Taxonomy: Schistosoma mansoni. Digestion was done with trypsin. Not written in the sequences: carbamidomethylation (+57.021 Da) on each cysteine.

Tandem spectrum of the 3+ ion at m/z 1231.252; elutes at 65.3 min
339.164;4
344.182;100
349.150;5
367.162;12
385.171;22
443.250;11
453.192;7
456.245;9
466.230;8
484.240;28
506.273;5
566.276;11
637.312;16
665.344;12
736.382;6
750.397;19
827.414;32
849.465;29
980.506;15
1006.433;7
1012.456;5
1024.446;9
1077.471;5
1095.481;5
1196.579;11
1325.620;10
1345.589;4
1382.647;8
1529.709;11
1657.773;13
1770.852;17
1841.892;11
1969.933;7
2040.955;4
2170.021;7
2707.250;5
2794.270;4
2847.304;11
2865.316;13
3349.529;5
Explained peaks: y3 at 344.18 | y8 at 827.41 | b8 at 849.47 | internal PGTEV at 484.24 | internal PGTE at 385.17 | b7 at 750.40 | b16 at 1770.85 | b6 at 637.31 | b9 at 980.51 | b15 at 1657.77 | b30 at 2865.32 | internal PSHMLV at 665.34 | y4 at 443.25 | b17 at 1841.89 | internal PSHML at 566.28 | b11 at 1196.58 | b14 at 1529.71 | b30-H2O at 2847.30 | b12 at 1325.62 | b13 at 1382.65 | internal PSHM at 453.19 | b21 at 2170.02 | b19 at 1969.93 | b28 at 2707.25 | b5 at 506.27 | b29 at 2794.27
Hits: {"IAPSHMLVMTDEGFQIAGAAEGGGHSAASAPGTEVPVE": "99%"}
PTMs: none
Elemental formula: C158H247N43O55S2
Monoisotopic mass: 3690.7294 Da
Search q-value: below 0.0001
Order not shown by the fragments: I1-H5, T10-D11, G18-A19, A20-E21, G22-A28, P31-E34, P36-E38